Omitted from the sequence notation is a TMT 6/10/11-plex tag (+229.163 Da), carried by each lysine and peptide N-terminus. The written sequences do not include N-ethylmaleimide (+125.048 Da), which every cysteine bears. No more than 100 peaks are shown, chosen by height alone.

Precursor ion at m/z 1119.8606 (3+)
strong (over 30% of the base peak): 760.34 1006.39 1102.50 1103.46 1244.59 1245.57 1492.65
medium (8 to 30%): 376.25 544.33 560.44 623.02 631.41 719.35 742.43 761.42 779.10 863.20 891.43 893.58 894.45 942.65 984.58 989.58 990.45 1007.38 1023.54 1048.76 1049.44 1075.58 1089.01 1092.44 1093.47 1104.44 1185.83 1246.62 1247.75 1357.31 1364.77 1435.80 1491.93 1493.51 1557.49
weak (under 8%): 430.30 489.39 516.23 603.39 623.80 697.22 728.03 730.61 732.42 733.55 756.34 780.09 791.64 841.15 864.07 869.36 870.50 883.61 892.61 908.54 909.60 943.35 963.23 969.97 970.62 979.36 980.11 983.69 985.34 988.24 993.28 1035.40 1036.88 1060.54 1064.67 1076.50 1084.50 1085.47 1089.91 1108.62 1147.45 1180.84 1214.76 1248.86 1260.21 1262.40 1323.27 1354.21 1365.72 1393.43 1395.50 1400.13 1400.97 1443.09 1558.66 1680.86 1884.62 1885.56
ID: MTEQPM(+15.99)MCAYCVTEPSAGSDVAAIK
Match confidence: 0.50
Other contenders: MTEQPMM(+15.99)CAYCVTEPSAGSDVAAIK - 0.30; M(+15.99)TEQPMMCAYCVTEPSAGSDVAAIK - 0.05
The site of the modification is ambiguous.
Explained peaks (top candidate): 376.25 [y1], 489.39 [y2], 560.44 [y3], 631.41 [y4], 730.61 [y5], 989.58 [y8], 1060.54 [y9], 1244.59 [y11], 623.02 [y11(2+)], 719.35 [b4], 1393.43 [b9], 942.65 [b12(2+)], 1491.93 [b24(2+)], 1048.76 [b14-H2O(2+)], 990.45 [y8+i], 1245.57 [y11+i]

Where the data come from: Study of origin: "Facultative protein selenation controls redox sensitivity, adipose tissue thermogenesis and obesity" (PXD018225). organism=Mus musculus. The enzyme used for digestion was trypsin. The instrument was LTQ Orbitrap Velos, and the fragmentation method was CID. Fragment masses are of low resolution, good to about 0.5 m/z.